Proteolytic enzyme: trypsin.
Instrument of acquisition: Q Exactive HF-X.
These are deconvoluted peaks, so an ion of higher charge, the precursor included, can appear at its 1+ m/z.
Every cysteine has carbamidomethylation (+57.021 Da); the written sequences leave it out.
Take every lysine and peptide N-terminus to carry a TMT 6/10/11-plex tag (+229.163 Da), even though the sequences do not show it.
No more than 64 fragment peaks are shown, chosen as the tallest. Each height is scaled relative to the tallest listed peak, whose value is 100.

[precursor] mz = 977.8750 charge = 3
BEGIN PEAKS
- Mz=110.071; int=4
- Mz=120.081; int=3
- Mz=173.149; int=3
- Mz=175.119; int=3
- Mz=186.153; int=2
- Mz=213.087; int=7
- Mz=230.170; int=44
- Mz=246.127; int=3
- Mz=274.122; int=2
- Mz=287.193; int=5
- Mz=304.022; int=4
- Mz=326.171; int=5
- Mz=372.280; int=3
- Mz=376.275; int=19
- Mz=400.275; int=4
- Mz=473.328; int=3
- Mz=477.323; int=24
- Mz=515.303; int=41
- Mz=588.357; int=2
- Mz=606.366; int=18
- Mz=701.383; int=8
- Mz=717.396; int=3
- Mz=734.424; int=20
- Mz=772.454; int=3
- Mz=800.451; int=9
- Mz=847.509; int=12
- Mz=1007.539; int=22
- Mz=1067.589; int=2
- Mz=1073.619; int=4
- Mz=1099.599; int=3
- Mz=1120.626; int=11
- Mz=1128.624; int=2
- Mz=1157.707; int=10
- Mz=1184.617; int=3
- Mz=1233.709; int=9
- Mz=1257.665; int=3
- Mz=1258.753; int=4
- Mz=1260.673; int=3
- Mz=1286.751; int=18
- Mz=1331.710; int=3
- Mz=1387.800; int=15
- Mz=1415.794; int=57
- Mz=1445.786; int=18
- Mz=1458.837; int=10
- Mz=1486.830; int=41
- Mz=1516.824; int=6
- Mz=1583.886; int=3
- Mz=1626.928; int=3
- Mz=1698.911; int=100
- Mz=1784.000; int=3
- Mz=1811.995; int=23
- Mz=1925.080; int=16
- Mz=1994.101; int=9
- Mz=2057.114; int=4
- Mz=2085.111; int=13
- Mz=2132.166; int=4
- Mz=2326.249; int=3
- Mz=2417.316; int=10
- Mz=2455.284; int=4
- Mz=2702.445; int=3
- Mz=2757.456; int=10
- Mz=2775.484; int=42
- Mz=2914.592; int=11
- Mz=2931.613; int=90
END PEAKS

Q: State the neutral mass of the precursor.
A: The neutral mass is 2930.603 Da, from (m/z − 1.00728) × 3.

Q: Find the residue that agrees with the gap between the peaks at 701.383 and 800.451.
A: Observed 99.068, residue mass 99.068, matched to valine (V).

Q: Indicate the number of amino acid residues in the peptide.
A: Length: 19 residues.

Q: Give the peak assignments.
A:
* 1698.911 = b11
* 2931.613 = precursor
* 1415.794 = b8
* 230.170 = whole tag
* 1486.830 = b9
* 515.303 = b3
* 477.323 = y2
* 1811.995 = b12
* 1007.539 = y6
* 734.424 = y4
* 376.275 = y1
* 1286.751 = b7
* 606.366 = y3
* 1445.786 = y10
* 1925.080 = b13
* 1387.800 = a8
* 2085.111 = b14
* 847.509 = y5
* 1120.626 = y7
* 2417.316 = y16
* 1157.707 = b6
* 1458.837 = a9
* 1233.709 = y8
* 800.451 = b5
* 701.383 = b4
* 213.087 = int. PD
* 1516.824 = y11
* 326.171 = int. PDI
* 287.193 = b1
* 1258.753 = a7
* 2455.284 = b17
* 2057.114 = a14
* 400.275 = b2
* 2132.166 = y14
* 717.396 = y4-NH3
* 372.280 = a2
* 772.454 = a5
* 1331.710 = y9-NH3
* 1099.599 = b15++
* 1784.000 = a12
* 2326.249 = b16
* 1583.886 = b10
* 1257.665 = y17-H2O++
* 246.127 = int. LC-CO
* 588.357 = y3-H2O
* 274.122 = int. LC

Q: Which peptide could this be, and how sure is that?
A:
1) GLDWVKEEAPDILCLQETK (confidence 99%)

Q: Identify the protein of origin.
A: DNA repair nuclease/redox regulator APEX1 (APEX1, P27695), residues 80 to 98.

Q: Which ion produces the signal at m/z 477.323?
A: Ion: y2. m/z: 477.323. Corresponds to the last 2 residues (TK), charge 1+.

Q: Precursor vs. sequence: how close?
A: From the calculated m/z, 977.8750, an error of 0.0 ppm follows.